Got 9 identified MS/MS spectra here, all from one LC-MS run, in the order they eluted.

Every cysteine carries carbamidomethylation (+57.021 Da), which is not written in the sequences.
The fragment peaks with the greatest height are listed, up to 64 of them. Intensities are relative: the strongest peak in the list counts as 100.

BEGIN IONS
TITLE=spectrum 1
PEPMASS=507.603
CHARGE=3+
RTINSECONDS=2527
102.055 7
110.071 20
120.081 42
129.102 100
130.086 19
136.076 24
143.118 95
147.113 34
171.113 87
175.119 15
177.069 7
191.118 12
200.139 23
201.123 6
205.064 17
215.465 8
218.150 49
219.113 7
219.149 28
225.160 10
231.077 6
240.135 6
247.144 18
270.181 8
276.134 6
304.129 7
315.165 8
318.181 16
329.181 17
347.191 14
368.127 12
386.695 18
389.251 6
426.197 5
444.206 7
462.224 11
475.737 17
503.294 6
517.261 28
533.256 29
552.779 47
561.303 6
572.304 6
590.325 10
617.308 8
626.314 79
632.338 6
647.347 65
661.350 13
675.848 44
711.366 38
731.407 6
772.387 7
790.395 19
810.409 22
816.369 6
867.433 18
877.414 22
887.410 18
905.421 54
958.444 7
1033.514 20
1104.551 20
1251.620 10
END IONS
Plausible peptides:
- VAVFAKDEKADEAK	almost certain, 99%
Bonds covered: 13 of 13
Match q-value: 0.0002
Fragment matches: 102.055 imm. E; 120.081 imm. F; 129.102 y1-18; 130.086 y1-17; 143.118 a2; 147.113 y1; 171.113 b2; 191.118 internal FA-28; 200.139 y2-18; 201.123 y2-17; 218.150 y2; 219.113 internal FA; 219.149 internal VF-28; 247.144 internal VF; 270.181 b3; 315.165 internal AKD; 318.181 internal AVF; 329.181 y3-18; 347.191 y3; 386.695 y7-18^2; 444.206 y4-18; 462.224 y4; 517.261 y9^2; 533.256 y5; 552.779 y10^2; 617.308 y11-18^2; 626.314 y11^2; 661.350 y6; 675.848 y12^2; 711.366 y13^2; 731.407 b7; 772.387 y7-18; 790.395 y7; 887.410 y8-18; 905.421 y8; 1033.514 y9; 1104.551 y10; 1251.620 y11

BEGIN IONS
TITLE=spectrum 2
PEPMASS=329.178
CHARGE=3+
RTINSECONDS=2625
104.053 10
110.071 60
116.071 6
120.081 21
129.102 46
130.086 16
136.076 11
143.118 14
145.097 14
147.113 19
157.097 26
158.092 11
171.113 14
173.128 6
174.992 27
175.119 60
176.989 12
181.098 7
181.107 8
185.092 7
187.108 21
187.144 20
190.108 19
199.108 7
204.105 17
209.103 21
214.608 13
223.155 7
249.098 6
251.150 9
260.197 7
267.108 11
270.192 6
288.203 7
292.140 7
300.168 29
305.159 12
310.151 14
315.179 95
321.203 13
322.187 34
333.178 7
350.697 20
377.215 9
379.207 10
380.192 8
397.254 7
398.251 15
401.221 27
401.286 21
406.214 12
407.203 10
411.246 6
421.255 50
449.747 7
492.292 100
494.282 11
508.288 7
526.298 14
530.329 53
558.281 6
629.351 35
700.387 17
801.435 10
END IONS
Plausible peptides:
- SPTAHAVFR	almost certain, 99%
Bonds covered: 8 of 8
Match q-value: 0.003
Fragment matches: 110.071 imm. H; 120.081 imm. F; 143.118 internal AV-28; 157.097 a2; 158.092 y1-17; 171.113 internal AV; 175.119 y1; 181.098 internal PT-18; 181.107 internal AH-28; 185.092 b2; 199.108 internal PT; 209.103 internal AH; 292.140 internal TAH-18; 300.168 y8^3; 305.159 y2-17; 310.151 internal TAH; 315.179 y5^2; 322.187 y2; 350.697 y6^2; 379.207 internal AHAV; 401.221 y7^2; 407.203 internal PTAH; 421.255 y3; 449.747 y8^2; 492.292 y4; 629.351 y5; 700.387 y6; 801.435 y7

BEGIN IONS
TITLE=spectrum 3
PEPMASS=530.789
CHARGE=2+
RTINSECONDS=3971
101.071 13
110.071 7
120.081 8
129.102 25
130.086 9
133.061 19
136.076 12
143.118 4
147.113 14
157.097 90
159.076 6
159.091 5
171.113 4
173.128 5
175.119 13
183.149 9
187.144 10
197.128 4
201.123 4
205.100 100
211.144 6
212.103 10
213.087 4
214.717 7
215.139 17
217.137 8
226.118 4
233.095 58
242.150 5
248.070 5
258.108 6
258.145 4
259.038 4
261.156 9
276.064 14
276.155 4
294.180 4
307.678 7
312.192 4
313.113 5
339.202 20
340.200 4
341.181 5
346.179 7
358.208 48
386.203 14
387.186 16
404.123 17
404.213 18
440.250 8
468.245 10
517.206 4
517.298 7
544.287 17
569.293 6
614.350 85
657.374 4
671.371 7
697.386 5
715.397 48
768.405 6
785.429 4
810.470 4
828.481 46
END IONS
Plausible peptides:
- TMITPIQEK	almost certain, 99%
Bonds covered: 7 of 8
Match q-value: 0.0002
Fragment matches: 101.071 imm. Q; 129.102 y1-18; 130.086 y1-17; 147.113 y1; 183.149 internal PI-28; 187.144 internal IT-28; 197.128 internal IT-18; 205.100 a2; 211.144 internal PI; 215.139 internal IT; 233.095 b2; 242.150 internal IQ; 258.108 internal QE; 258.145 y2-18; 276.155 y2; 294.180 internal ITP-18; 307.678 y5^2; 312.192 internal ITP; 339.202 internal PIQ; 346.179 b3; 386.203 y3-18; 387.186 y3-17; 404.213 y3; 440.250 internal TPIQ; 468.245 internal PIQE; 517.298 y4; 614.350 y5; 697.386 y6-18; 715.397 y6; 785.429 b7; 810.470 y7-18; 828.481 y7

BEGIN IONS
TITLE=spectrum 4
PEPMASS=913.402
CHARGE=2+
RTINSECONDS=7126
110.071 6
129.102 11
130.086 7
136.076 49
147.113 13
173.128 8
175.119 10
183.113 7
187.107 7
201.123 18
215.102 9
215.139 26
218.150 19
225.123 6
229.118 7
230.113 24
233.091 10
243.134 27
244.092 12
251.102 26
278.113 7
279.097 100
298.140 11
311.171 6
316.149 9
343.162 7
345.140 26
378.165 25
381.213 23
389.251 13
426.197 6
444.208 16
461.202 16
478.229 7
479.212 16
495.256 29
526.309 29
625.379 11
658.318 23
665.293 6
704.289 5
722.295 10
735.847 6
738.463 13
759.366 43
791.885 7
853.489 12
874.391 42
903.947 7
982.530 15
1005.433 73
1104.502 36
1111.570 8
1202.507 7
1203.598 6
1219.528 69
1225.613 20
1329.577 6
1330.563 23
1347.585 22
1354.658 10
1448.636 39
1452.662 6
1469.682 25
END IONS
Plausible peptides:
- YDVSQEVMDTYNYAK	almost certain, 99%
Bonds covered: 11 of 14
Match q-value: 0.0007
Fragment matches: 129.102 y1-18; 130.086 y1-17; 136.076 imm. Y; 147.113 y1; 187.107 internal VS; 201.123 y2-17; 215.102 internal DV; 218.150 y2; 229.118 internal EV; 251.102 a2; 278.113 internal YN; 279.097 b2; 345.140 internal SQE; 378.165 b3; 381.213 y3; 444.208 internal VSQE; 478.229 y4-17; 495.256 y4; 658.318 y5; 704.289 b6-18; 722.295 b6; 759.366 y6; 874.391 y7; 1005.433 y8; 1104.502 y9; 1448.636 y12

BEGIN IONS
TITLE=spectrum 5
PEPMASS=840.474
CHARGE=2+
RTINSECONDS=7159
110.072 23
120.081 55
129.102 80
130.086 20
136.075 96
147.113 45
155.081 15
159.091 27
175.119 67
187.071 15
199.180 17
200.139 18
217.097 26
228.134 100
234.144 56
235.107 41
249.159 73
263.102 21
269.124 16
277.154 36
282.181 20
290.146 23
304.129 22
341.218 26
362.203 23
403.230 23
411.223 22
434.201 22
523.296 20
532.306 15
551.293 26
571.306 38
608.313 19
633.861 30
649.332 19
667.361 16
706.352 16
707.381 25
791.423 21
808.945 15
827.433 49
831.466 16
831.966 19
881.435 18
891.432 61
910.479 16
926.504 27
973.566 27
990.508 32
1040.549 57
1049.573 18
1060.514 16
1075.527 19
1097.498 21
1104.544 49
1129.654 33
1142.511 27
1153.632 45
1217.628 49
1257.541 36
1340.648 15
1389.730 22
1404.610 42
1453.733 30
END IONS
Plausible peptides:
- VSGGLHGVGVSVVNALSK	almost certain, 99%
Bonds covered: 9 of 17
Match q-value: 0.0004
Fragment matches: 110.072 imm. H; 129.102 y1-18; 130.086 y1-17; 147.113 y1; 234.144 y2; 523.296 a6; 532.306 y5; 551.293 b6; 608.313 b7; 633.861 y13^2; 667.361 b15^2; 707.381 b8; 831.466 precursor-18^2; 831.966 precursor-17^2; 973.566 y10; 1049.573 b12; 1129.654 y12

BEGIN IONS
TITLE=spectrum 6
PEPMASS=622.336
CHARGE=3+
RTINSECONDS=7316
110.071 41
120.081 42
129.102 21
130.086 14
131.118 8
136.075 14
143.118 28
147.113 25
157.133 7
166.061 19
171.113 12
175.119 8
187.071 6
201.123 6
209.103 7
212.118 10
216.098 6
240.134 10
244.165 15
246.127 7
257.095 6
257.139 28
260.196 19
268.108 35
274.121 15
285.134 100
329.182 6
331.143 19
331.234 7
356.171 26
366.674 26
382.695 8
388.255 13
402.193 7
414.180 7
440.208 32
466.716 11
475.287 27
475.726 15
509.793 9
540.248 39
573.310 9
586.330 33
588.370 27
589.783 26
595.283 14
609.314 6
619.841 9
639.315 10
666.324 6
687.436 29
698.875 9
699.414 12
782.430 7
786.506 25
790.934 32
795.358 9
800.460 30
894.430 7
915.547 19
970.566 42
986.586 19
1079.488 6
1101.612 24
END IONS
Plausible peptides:
- FHALTGHDAEVVLSGALK	almost certain, 99%
Bonds covered: 16 of 17
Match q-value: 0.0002
Fragment matches: 110.071 imm. H; 120.081 imm. F; 129.102 y1-18; 130.086 y1-17; 147.113 y1; 187.071 internal DA; 201.123 internal LS; 209.103 internal HA; 216.098 internal SGA; 257.139 a2; 260.196 y2; 285.134 b2; 329.182 internal LSGA; 331.234 y3; 356.171 b3; 382.695 b7^2; 388.255 y4; 440.208 b8^2; 475.287 y5; 475.726 b9^2; 540.248 b10^2; 573.310 y17^3; 588.370 y6; 589.783 b11^2; 609.314 b6-18; 619.841 y12^2; 639.315 b12^2; 687.436 y7; 698.875 y14^2; 786.506 y8; 790.934 y16^2; 915.547 y9; 986.586 y10; 1079.488 b10; 1101.612 y11

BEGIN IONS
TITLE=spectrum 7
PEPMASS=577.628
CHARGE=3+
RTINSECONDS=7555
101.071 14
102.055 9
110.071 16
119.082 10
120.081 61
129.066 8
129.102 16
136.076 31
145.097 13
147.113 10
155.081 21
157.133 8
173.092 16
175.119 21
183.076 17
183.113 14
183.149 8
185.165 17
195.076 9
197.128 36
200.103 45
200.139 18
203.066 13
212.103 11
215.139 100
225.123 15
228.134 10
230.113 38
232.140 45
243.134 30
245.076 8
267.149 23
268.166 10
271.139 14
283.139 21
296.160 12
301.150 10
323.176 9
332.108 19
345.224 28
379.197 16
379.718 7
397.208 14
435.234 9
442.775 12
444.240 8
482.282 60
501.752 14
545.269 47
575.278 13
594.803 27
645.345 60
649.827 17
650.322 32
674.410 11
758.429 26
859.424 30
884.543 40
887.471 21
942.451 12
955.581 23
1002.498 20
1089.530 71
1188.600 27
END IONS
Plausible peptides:
- ELATQVSDELYHLGR	almost certain, 99%
Bonds covered: 11 of 14
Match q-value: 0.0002
Fragment matches: 101.071 imm. Q; 102.055 a1; 110.071 imm. H; 136.076 imm. Y; 145.097 internal AT-28; 155.081 internal AT-18; 173.092 internal AT; 175.119 y1; 200.139 internal QV-28; 203.066 internal SD; 212.103 internal TQ-18; 215.139 a2; 225.123 b2-18; 228.134 internal QV; 230.113 internal TQ; 232.140 y2; 243.134 b2; 245.076 internal DE; 283.139 internal ATQ-18; 296.160 b3-18; 301.150 internal ATQ; 323.176 y5^2; 332.108 internal SDE; 345.224 y3; 379.718 y6^2; 397.208 b4-18; 435.234 y7-18^2; 444.240 y7^2; 482.282 y4; 501.752 y8^2; 545.269 y9^2; 594.803 y10^2; 645.345 y5; 649.827 y11-18^2; 650.322 y11-17^2; 758.429 y6; 887.471 y7; 1002.498 y8; 1089.530 y9; 1188.600 y10

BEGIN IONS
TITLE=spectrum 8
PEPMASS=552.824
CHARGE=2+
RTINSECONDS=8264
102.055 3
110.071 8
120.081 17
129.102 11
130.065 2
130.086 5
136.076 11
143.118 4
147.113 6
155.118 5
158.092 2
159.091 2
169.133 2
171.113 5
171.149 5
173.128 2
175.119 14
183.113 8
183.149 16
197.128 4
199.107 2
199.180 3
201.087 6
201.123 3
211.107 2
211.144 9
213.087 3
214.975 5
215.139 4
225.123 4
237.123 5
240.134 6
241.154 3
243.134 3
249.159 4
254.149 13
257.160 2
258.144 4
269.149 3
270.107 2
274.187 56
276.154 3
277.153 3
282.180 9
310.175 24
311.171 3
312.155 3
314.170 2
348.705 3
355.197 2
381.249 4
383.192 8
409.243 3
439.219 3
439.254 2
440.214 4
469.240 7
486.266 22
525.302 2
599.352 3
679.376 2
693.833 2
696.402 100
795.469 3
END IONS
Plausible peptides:
- (pyro)-QVVVPLPDVR	almost certain, 99%
Bonds covered: 7 of 9
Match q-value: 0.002
Fragment matches: 158.092 y1-17; 169.133 internal VP-28; 175.119 y1; 183.113 a2; 183.149 internal PL-28; 197.128 internal VP; 211.107 b2; 211.144 internal PL; 213.087 internal PD; 257.160 y2-17; 274.187 y2; 282.180 a3; 310.175 b3; 312.155 internal PDV; 348.705 y6^2; 381.249 a4; 409.243 b4; 469.240 y4-17; 486.266 y4; 599.352 y5; 679.376 y6-17; 696.402 y6; 795.469 y7

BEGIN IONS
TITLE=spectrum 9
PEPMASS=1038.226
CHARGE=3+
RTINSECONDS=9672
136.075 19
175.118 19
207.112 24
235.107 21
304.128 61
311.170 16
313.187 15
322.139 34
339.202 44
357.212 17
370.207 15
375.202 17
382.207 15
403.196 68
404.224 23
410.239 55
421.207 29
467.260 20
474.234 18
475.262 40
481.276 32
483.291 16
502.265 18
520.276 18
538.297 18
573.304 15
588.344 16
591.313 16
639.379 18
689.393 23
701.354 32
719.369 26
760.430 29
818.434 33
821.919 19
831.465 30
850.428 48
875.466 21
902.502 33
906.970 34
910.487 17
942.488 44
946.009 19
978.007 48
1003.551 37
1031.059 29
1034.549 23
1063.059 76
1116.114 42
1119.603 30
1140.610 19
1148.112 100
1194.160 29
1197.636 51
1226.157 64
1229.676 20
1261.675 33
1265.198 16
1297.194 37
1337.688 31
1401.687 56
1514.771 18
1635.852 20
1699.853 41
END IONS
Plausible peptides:
- AYSVVAAGVGLGLAALGGAIGM(ox)GHTAAATIAGTAR	almost certain, 99%
Bonds covered: 29 of 34
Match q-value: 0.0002
Fragment matches: 136.075 imm. Y; 175.118 y1; 207.112 a2; 235.107 b2; 304.128 b3-18; 313.187 internal GLAA; 322.139 b3; 357.212 internal SVVA; 403.196 b4-18; 404.224 y4; 421.207 b4; 475.262 y5; 502.265 b5-18; 520.276 b5; 573.304 b6-18; 588.344 y6; 591.313 b6; 689.393 y7; 719.369 b8; 760.430 y8; 818.434 b9; 821.919 y18^2; 831.465 y9; 850.428 y19^2; 875.466 b10; 902.502 y10; 906.970 y20^2; 910.487 y21-64^2; 942.488 y21^2; 946.009 y22-64^2; 978.007 y22^2; 1003.551 y11; 1031.059 y24-64^2; 1034.549 y23^2; 1063.059 y24^2; 1116.114 y26-64^2; 1119.603 y25^2; 1140.610 y12; 1148.112 y26^2; 1194.160 y28-64^2; 1197.636 y13; 1226.157 y28^2; 1229.676 b14; 1261.675 y29^2; 1265.198 y30-64^2; 1297.194 y30^2; 1337.688 y15-64; 1401.687 y15; 1514.771 y16; 1635.852 y19-64; 1699.853 y19

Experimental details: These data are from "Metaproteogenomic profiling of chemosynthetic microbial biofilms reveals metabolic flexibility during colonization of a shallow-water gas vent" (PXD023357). Conditions of this sample: organism: microbial mat metagenome (Epsilon- and Gammaproteobacteria); material: filamentous microbial biofilm; setting: shallow-water marine gas vent, about 3 m depth; extract: total protein, Laemmli buffer and urea, in-gel trypsin digest; method: label-free nanoLC-MS/MS, C18, Q Exactive HF, data-dependent acquisition. The sample was digested using trypsin.